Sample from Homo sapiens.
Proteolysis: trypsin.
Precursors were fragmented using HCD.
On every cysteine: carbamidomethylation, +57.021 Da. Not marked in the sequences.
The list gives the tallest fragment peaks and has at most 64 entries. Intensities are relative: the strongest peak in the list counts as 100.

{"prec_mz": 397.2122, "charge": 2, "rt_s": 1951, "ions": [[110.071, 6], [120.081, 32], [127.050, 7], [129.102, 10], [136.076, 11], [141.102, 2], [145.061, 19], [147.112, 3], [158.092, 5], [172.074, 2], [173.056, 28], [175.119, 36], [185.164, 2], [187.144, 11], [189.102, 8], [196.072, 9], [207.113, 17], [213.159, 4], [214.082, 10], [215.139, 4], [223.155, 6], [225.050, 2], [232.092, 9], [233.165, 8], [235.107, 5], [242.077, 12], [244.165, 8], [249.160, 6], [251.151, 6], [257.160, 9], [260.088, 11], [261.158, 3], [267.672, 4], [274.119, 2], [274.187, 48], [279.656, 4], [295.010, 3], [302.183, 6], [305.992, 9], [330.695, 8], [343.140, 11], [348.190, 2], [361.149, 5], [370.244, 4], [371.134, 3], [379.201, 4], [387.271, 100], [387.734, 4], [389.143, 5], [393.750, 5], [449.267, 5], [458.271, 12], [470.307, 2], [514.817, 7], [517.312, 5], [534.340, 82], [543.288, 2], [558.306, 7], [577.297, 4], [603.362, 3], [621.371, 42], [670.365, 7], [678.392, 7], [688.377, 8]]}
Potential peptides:
* DGSFIVR (leaning, 70%)
* DGSFLVR (doubtful, 30%)
Mass alone cannot separate the I and L versions.
Neutral mass: 792.410 Da
Explained peaks for the first candidate: y_1 = 175.119, y_2 = 274.187, y_3 = 387.271, y_4 = 534.340, y_4^2 = 267.672, y_5 = 621.371, y_6 = 678.392, b_2 = 173.056, b_3 = 260.088, y_1-NH3 = 158.092, y_2-NH3 = 257.160, y_3-NH3 = 370.244, y_4-NH3 = 517.312, y_5-H2O = 603.362, y_5-H2O^2 = 302.183, y_6-H2O^2 = 330.695, b_3-H2O = 242.077, b_4-H2O = 389.143, a_2 = 145.061, a_3 = 232.092, int IV-CO = 185.164, int SF-CO = 207.113, int IV = 213.159, int FI-CO = 233.165, int SF = 235.107, int FI = 261.158, int SFI = 348.190, immonium F = 120.081